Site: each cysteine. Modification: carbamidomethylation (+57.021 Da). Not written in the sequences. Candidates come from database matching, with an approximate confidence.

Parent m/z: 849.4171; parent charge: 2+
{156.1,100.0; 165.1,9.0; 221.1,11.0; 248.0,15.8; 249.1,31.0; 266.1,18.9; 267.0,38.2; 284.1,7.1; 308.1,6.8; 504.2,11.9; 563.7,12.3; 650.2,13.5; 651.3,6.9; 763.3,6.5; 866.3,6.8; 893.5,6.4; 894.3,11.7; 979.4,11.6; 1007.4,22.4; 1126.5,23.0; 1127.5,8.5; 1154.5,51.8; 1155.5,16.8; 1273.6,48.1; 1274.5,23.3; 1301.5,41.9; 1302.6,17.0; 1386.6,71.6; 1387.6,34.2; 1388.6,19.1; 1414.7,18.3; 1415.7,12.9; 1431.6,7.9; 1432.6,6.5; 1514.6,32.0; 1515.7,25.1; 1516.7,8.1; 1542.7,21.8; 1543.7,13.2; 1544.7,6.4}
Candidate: FCADRPFLFFIQH, probability 0.99
Calculated monoisotopic mass: 1696.8184 Da
Mass error: +0.7 ppm
Share of listed intensity explained: 67%
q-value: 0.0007
Termini: one end was not made by the enzyme
Order not fixed by the main ion series: F1-C2, A3-R5, P6-F7
Fragment ions: 156.1 [y1] | 284.1 [y2] | 308.1 [b2] | 650.2 [b5] | 894.3 [b7] | 1007.4 [b8] | 504.2 [b8²⁺] | 1154.5 [b9] | 1301.5 [b10] | 1414.7 [b11] | 1542.7 [b12] | 266.1 [y2-H2O] | 267.0 [y2-NH3] | 866.3 [a7] | 979.4 [a8] | 1126.5 [a9] | 1273.6 [a10] | 1386.6 [a11] | 651.3 [b5 M+1] | 1155.5 [b9 M+1] | 1415.7 [b11 M+1] | 1543.7 [b12 M+1]

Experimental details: The digest was prepared with trypsin. Fragmentation = HCD. Fragment m/z values are accurate only to about 0.5.